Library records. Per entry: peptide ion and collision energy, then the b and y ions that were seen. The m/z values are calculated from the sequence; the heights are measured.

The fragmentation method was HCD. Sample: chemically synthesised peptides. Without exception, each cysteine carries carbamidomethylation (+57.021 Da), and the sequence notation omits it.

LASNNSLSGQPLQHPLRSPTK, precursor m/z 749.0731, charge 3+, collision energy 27
#1 147.11/11 y1
#2 185.13/28 b2
#3 272.16/7 b3
#4 386.20/8 b4
#5 500.25/15 b5
#6 637.37/31 y11++
#7 729.91/50 y13++
#8 773.43/100 y14++
#9 798.48/16 y7
#10 829.97/54 y15++
#11 873.49/54 y16++
#12 930.51/34 y17++
#13 987.53/17 y18++
#14 1031.05/45 y19++
#15 1066.56/15 y20++

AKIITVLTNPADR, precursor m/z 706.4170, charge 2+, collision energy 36
#1 175.12/47 y1
#2 200.14/63 b2
#3 290.15/2 y2
#4 313.22/45 b3
#5 361.18/1 y3
#6 426.31/9 b4
#7 458.24/18 y4
#8 527.36/3 b5
#9 572.28/13 y5
#10 626.42/4 b6
#11 670.90/1 y12++
#12 673.33/32 y6
#13 786.41/53 y7
#14 885.48/41 y8
#15 986.53/100 y9
#16 1099.61/67 y10
#17 1212.69/33 y11

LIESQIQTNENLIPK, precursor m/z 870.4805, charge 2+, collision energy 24
#1 147.11/2 y1
#2 227.18/17 b2
#3 244.17/100 y2
#4 356.22/10 b3
#5 357.25/16 y3
#6 443.25/4 b4
#7 470.33/2 y4
#8 528.79/1 y9++
#9 571.31/17 b5
#10 584.38/4 y5
#11 585.33/1 y10++
#12 649.36/2 y11++
#13 684.39/15 b6
#14 692.88/3 y12++
#15 713.42/3 y6
#16 757.40/5 y13++
#17 812.45/6 b7
#18 813.94/1 y14++
#19 827.46/8 y7
#20 913.50/3 b8
#21 928.51/20 y8
#22 1027.54/1 b9
#23 1056.57/37 y9
#24 1156.58/2 b10
#25 1169.65/23 y10
#26 1270.63/5 b11
#27 1297.71/6 y11
#28 1383.71/10 b12
#29 1384.74/15 y12
#30 1496.80/16 b13
#31 1513.79/7 y13

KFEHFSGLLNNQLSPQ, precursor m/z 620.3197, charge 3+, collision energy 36
#1 147.08/29 y1
#2 244.13/100 y2
#3 276.17/1 b2
#4 331.16/8 y3
#5 345.17/1 b5++
#6 388.69/1 b6++
#7 405.21/2 b3
#8 417.20/2 b7++
#9 473.74/7 b8++
#10 530.28/4 b9++
#11 542.27/6 b4
#12 587.31/5 b10++
#13 644.33/5 b11++
#14 686.35/1 y6
#15 689.34/4 b5
#16 708.36/3 b12++
#17 776.37/2 b6
#18 800.39/1 y7
#19 833.39/4 b7
#20 913.47/1 y8
#21 946.48/9 b8
#22 1059.56/5 b9
#23 1173.61/3 b10
#24 1287.65/2 b11
#25 1415.71/1 b12

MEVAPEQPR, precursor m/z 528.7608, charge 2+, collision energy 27
#1 175.12/1 y1
#2 261.09/83 b2
#3 272.17/5 y2
#4 313.67/27 y5++
#5 349.19/5 y6++
#6 360.16/42 b3
#7 398.72/2 y7++
#8 400.23/4 y3
#9 431.20/11 b4
#10 463.24/1 y8++
#11 626.33/100 y5
#12 657.29/1 b6
#13 697.36/53 y6
#14 785.35/1 b7
#15 796.43/54 y7
#16 925.47/8 y8

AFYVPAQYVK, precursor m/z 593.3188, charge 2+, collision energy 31
#1 147.11/2 y1
#2 219.11/37 b2
#3 246.18/1 y2
#4 353.20/15 y6++
#5 382.18/35 b3
#6 402.73/1 y7++
#7 409.24/7 y3
#8 481.24/2 b4
#9 537.30/4 y4
#10 608.34/4 y5
#11 705.39/100 y6
#12 804.46/18 y7
#13 940.46/1 b8
#14 967.52/20 y8
#15 1114.59/1 y9

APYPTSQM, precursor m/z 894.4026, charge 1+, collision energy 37
#1 150.06/5 y1
#2 169.10/100 b2
#3 278.12/31 y2
#4 332.16/27 b3
#5 365.15/35 y3
#6 429.21/9 b4
#7 466.20/10 y4
#8 563.25/73 y5
#9 726.31/7 y6

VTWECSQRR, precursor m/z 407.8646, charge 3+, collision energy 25
#1 175.12/2 y1
#2 201.12/8 b2
#3 273.66/1 y4++
#4 331.22/1 y2
#5 353.67/5 y5++
#6 418.20/11 y6++
#7 459.28/1 y3
#8 511.24/100 y7++
#9 546.31/1 y4
#10 561.76/79 y8++
#11 706.34/1 y5
#12 835.38/1 y6

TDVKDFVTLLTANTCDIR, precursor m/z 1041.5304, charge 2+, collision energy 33
#1 175.12/17 y1
#2 217.08/15 b2
#3 288.20/63 y2
#4 316.15/10 b3
#5 444.25/3 b4
#6 559.27/38 b5
#7 563.26/2 y4
#8 664.31/7 y5
#9 706.34/25 b6
#10 760.40/2 b14++
#11 778.35/12 y6
#12 805.41/21 b7
#13 849.39/31 y7
#14 883.96/11 y15++
#15 906.46/11 b8
#16 933.49/12 y16++
#17 950.44/72 y8
#18 1019.54/11 b9
#19 1063.52/75 y9
#20 1132.62/7 b10
#21 1176.60/40 y10
#22 1277.65/100 y11
#23 1376.72/32 y12
#24 1523.79/23 y13
#25 1638.82/20 y14

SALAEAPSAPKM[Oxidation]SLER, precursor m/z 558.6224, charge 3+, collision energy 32
#1 159.08/25 b2
#2 175.12/6 y1
#3 272.16/27 b3
#4 343.20/5 b4
#5 417.25/1 y3
#6 438.73/10 y7++
#7 472.24/1 b5
#8 474.25/6 y8++
#9 504.28/3 y4
#10 517.77/6 y9++
#11 566.29/100 y10++
#12 601.81/55 y11++
#13 651.31/3 y5
#14 666.33/51 y12++
#15 701.85/82 y13++
#16 758.40/25 y14++
#17 779.41/2 y6
#18 876.46/30 y7
#19 947.50/4 y8
#20 1034.53/7 y9
#21 1131.58/18 y10
#22 1202.62/2 y11

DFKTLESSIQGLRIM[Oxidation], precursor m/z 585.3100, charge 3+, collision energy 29
#1 166.05/37 y1
#2 196.10/4 b3++
#3 263.10/11 b2
#4 279.14/12 y2
#5 367.20/11 y6++
#6 367.69/6 b6++
#7 423.75/10 y7++
#8 435.24/17 y3
#9 492.25/5 b4
#10 510.78/8 y9++
#11 511.26/12 b9++
#12 548.32/22 y4
#13 575.29/5 b10++
#14 575.30/5 y10++
#15 605.34/100 y5
#16 733.40/78 y6
#17 738.40/9 b13++
#18 746.41/100 y13++
#19 908.44/24 b8
#20 1021.52/10 b9

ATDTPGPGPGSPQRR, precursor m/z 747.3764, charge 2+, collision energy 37
#1 173.09/6 b2
#2 175.12/19 y1
#3 288.12/5 b3
#4 389.17/5 b4
#5 399.22/2 y7++
#6 476.26/14 y9++
#7 504.77/11 y10++
#8 553.30/46 y11++
#9 556.33/3 y4
#10 603.82/100 y12++
#11 661.33/6 y13++
#12 697.32/2 b8
#13 711.86/2 y14++
#14 797.44/3 y7
#15 854.46/1 y8
#16 951.51/2 y9
#17 1008.53/4 y10
#18 1105.59/8 y11
#19 1319.63/3 b14